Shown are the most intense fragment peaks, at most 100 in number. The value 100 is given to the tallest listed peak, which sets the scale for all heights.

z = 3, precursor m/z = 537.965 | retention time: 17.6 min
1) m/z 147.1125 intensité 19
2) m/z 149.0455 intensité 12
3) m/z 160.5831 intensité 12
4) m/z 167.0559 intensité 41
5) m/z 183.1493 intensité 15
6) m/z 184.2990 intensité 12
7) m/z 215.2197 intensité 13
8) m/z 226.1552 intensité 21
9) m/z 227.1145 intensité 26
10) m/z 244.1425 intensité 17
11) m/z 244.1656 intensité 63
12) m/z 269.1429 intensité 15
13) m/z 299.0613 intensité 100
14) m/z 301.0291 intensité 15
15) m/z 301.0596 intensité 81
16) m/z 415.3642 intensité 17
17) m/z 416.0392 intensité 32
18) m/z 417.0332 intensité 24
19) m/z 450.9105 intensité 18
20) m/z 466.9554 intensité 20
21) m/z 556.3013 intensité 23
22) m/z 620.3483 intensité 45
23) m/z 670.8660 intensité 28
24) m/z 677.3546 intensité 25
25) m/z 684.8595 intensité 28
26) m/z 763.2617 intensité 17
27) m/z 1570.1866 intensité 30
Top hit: SRVESGRPLEKEPK
Confidence: good
PTMs: none
Calculated monoisotopic mass: 1610.8740 Da
Share of listed intensity explained: 31%
Backbone bonds with an ion: 5 of 13
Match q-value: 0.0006
Peak identities:
* 147.1125 = y1
* 226.1552 = y2-H2O
* 227.1145 = b2-NH3
* 244.1425 = b2
* 244.1656 = y2
* 556.3013 = b10++
* 620.3483 = b11++
* 684.8595 = b12++

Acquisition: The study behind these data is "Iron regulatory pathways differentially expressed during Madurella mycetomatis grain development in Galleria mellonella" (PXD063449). Sampled organism(s): Madurella mycetomatis. Sample details: strain: MM55; material: mycelia; treatment: iron limitation; time: 7 days; medium: iron-deplete yeast nitrogen base with glucose and glutamine, pH 6.5; extract: SDS lysate, FASP tryptic digest. Proteins were cut into peptides with trypsin. Acquired on Q Exactive with HCD.